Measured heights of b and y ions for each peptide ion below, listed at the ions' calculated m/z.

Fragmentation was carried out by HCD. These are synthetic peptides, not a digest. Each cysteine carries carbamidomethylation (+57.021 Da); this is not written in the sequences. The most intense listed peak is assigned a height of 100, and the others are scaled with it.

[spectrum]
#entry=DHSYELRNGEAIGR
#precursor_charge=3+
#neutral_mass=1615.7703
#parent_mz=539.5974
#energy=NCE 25
175.119 2% [y1];
253.093 44% [b2];
340.125 6% [b3];
416.262 3% [y4];
436.738 2% [y8²⁺];
451.212 1% [b7²⁺];
493.281 17% [y9²⁺];
508.233 2% [b8²⁺];
557.802 6% [y10²⁺];
601.265 1% [b10²⁺];
632.231 5% [b5];
639.333 22% [y11²⁺];
682.849 100% [y12²⁺]

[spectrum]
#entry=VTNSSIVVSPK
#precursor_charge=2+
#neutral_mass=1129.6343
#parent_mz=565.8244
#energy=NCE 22
147.113 1% [y1];
201.123 65% [b2];
244.166 10% [y2];
315.166 6% [b3];
331.198 43% [y3];
402.198 12% [b4];
408.745 1% [y8²⁺];
430.266 10% [y4];
465.766 16% [y9²⁺];
489.230 5% [b5];
516.290 29% [y10²⁺];
529.334 20% [y5];
602.314 5% [b6];
642.419 19% [y6];
701.383 6% [b7];
729.451 27% [y7];
800.451 10% [b8];
816.483 29% [y8];
887.483 2% [b9];
930.525 100% [y9];
1031.573 18% [y10]

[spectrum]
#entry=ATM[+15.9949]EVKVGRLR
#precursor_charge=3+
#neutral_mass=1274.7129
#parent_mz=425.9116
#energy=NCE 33
173.092 13% [b2];
175.119 21% [y1];
251.166 2% [y4²⁺];
288.203 3% [y2];
300.701 6% [y5²⁺];
320.127 2% [b3];
364.748 26% [y6²⁺];
414.282 49% [y7²⁺];
478.804 100% [y8²⁺];
501.326 8% [y4];
552.321 46% [y9²⁺];
600.394 7% [y5];
602.845 10% [y10²⁺];
728.489 6% [y6];
827.557 2% [y7]

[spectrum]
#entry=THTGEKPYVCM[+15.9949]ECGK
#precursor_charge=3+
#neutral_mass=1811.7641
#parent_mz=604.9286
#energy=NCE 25
147.113 1% [y1];
204.134 2% [y2];
239.114 48% [b2];
340.162 8% [b3];
364.165 3% [y3];
376.190 1% [b7²⁺];
400.640 2% [y6²⁺];
450.175 1% [y7²⁺];
457.722 3% [b8²⁺];
507.256 4% [b9²⁺];
526.226 2% [b5];
580.233 8% [y9²⁺];
640.243 2% [y5];
644.280 4% [y10²⁺];
654.321 3% [b6];
660.789 1% [b11²⁺];
708.801 1% [y11²⁺];
725.310 2% [b12²⁺];
737.312 24% [y12²⁺];
787.836 100% [y13²⁺];
800.274 7% [y6];
805.326 1% [b13²⁺];
833.837 2% [b14²⁺];
856.365 1% [y14²⁺];
899.342 3% [y7];
914.437 1% [b8];
1013.505 1% [b9];
1062.405 1% [y8];
1159.458 7% [y9]

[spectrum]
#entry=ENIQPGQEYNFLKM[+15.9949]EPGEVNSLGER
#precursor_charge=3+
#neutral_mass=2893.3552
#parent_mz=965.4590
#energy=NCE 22
175.119 1% [y1];
244.093 20% [b2];
357.177 17% [b3];
361.183 2% [y3];
485.235 20% [b4];
529.267 6% [y10²⁺];
561.299 1% [y5];
582.288 1% [b5];
593.789 1% [y11²⁺];
639.310 1% [b6];
667.306 1% [y12²⁺];
675.342 2% [y6];
731.354 4% [y13²⁺];
767.368 1% [b7];
774.410 2% [y7];
787.896 2% [y14²⁺];
854.904 1% [b14²⁺];
861.430 2% [y15²⁺];
896.411 1% [b8];
918.451 2% [y16²⁺];
919.425 5% [b15²⁺];
967.951 1% [b16²⁺];
999.983 3% [y17²⁺];
1057.527 12% [y10];
1064.504 4% [y18²⁺];
1128.534 1% [y19²⁺];
1157.044 4% [y20²⁺];
1186.570 1% [y11];
1205.571 100% [y21²⁺];
1269.600 8% [y22²⁺];
1326.142 2% [y23²⁺];
1333.605 1% [y12];
1433.670 1% [b12]

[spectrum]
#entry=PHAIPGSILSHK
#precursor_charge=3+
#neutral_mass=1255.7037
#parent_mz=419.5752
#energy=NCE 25
147.113 10% [y1];
235.119 34% [b2];
242.648 16% [y4²⁺];
258.650 4% [b5²⁺];
284.172 14% [y2];
287.161 3% [b6²⁺];
299.190 16% [y5²⁺];
306.156 18% [b3];
330.677 14% [b7²⁺];
342.706 12% [y6²⁺];
371.204 44% [y3];
387.219 27% [b8²⁺];
419.240 82% [b4];
419.743 97% [y8²⁺];
443.761 2% [b9²⁺];
484.288 100% [y4];
487.277 1% [b10²⁺];
511.803 4% [y10²⁺];
516.293 3% [b5];
573.314 22% [b6];
580.333 15% [y11²⁺];
597.372 22% [y5];
660.346 53% [b7];
684.404 13% [y6];
741.425 18% [y7];
773.430 15% [b8];
838.478 13% [y8]

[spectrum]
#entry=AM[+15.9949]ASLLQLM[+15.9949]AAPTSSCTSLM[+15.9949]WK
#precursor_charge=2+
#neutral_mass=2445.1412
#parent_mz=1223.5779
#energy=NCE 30
290.117 10% [b3];
377.149 10% [b4];
480.228 13% [y3];
490.233 14% [b5];
603.317 18% [b6];
680.344 10% [y5];
731.376 10% [b7];
844.460 15% [b8];
1028.454 10% [y8];
1133.569 10% [b11];
1313.586 100% [y11];
1384.624 28% [y12];
1602.696 13% [y14];
1715.780 12% [y15]